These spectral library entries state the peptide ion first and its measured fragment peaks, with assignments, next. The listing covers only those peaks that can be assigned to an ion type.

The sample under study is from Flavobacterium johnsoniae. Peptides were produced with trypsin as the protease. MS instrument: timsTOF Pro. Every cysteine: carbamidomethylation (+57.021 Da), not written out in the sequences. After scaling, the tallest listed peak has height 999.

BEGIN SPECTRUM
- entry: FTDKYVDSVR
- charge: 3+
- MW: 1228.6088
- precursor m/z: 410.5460
m/z (Th)	I	Ion
244.128	72	int DK
274.184	47	y2
292.165	70	int KY
361.217	350	y3
407.187	66	int DKY
476.243	634	y4
508.240	216	int TDKY
541.780	75	y9²⁺
557.300	74	y5-H2O
575.315	816	y5
637.300	115	b5-H2O
721.352	86	y6-NH3
738.375	999	y6
981.495	160	y8
END SPECTRUM
Confidence: 0.99

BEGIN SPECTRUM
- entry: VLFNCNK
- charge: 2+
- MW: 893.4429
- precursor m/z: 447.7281
m/z (Th)	I	Ion
389.122	49	int NCN
421.186	182	y3
535.225	559	y4
617.269	125	b5-NH3
682.297	999	y5
795.382	639	y6
END SPECTRUM
Confidence: 0.95

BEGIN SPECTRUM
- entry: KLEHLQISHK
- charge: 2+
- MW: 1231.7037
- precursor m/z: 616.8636
m/z (Th)	I	Ion
284.174	23	y2
366.706	10	b6-NH3²⁺
508.292	10	b4
534.797	12	b9-H2O²⁺
612.351	35	y5
621.367	28	b5
725.429	33	y6
862.498	109	b7
931.524	18	b8-H2O
949.540	24	b8
1086.609	20	b9
1104.628	71	y9
1232.714	999	p
END SPECTRUM
Confidence: 0.99

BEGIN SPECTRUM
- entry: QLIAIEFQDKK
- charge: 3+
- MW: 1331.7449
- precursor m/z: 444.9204
m/z (Th)	I	Ion
337.221	182	b3-H2O
391.161	97	int FQD
426.274	95	b4
489.768	138	y8²⁺
501.268	181	y4-NH3
518.298	149	y4
520.203	52	int EFQD
521.344	123	b5-H2O
647.356	99	y5-H2O
650.384	190	b6-H2O
665.365	565	y5
776.401	385	y6-H2O
794.405	999	y6
907.490	240	y7
END SPECTRUM
Confidence: 0.99